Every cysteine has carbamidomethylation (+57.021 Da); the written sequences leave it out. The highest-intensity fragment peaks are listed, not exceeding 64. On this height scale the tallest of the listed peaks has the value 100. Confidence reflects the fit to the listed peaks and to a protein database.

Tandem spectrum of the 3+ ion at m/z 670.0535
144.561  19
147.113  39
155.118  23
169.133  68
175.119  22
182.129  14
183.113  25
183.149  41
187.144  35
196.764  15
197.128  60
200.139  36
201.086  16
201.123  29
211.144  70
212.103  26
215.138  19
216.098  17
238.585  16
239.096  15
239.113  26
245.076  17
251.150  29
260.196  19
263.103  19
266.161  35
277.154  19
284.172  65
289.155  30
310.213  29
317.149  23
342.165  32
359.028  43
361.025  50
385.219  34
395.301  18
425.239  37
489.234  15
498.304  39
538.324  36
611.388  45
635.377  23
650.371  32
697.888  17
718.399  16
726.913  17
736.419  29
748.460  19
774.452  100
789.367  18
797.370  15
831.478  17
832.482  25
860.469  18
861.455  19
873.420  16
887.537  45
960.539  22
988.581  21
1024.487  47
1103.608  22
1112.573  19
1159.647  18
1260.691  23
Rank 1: LPVIDPLTGNTLYILTHK
Match confidence: 0.99
Modifications: none | Elemental formula: C94H154N22O26 | Calculated monoisotopic mass: 2007.1405 Da | Precursor error: -0.9 ppm | Intensity explained: 41% | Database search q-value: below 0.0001 | Protein: 5'-AMP-activated protein kinase subunit gamma-1 (prkag1, A0A8C4DZR1) | Position in protein: 165-182 | Species: Dicentrarchus labrax | Neutral mass: 2007.139 Da | Order not shown by the fragments: L1-P2, I4-D5, G9-N10
What each peak is:
- 147.113: y1
- 183.149: a2
- 211.144: b2
- 266.161: y2-18
- 284.172: y2
- 310.213: b3
- 385.219: y3
- 425.239: internal PVID
- 498.304: y4
- 538.324: b5
- 611.388: y5
- 635.377: b6
- 726.913: y13-18^2
- 748.460: b7
- 774.452: y6
- 887.537: y7
- 988.581: y8
- 1103.608: b11-18
- 1159.647: y10
- 1260.691: y11

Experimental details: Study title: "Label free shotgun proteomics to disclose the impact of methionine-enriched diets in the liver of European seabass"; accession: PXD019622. The sample comes from Dicentrarchus labrax. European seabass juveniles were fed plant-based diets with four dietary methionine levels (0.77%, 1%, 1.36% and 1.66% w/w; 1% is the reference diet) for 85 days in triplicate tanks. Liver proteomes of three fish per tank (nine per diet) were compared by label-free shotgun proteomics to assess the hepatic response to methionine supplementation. Peptides were produced with trypsin as the protease. Tandem mass spectra were obtained on Q Exactive.